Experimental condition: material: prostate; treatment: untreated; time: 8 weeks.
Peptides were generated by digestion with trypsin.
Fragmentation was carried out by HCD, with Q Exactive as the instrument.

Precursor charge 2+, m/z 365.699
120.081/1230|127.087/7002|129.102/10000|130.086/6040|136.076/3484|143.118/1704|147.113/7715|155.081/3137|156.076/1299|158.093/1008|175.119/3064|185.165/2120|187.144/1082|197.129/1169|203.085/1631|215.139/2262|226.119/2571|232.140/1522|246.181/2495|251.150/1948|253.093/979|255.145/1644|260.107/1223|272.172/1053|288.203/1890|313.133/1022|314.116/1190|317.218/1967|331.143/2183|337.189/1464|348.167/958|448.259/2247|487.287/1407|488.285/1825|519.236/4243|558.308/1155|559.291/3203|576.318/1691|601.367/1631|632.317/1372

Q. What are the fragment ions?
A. 147.113 y1, 246.181 y2, 317.218 y3, 448.259 y4, 576.318 y5, 337.189 y6^2+, 155.081 b2, 129.102 y1-H2O, 130.086 y1-NH3, 559.291 y5-NH3, 127.087 a2, 255.145 a3, 331.143 internal QMA

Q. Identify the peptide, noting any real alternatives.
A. GPQMAVK
Match confidence: confident

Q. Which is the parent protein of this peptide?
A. AHNAK nucleoprotein (Ahnak, E9Q616), residues 537 to 543.

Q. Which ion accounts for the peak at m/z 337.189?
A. The annotation at m/z 337.189 is y6^2+, which stands for the last 6 residues (PQMAVK), charge 2+.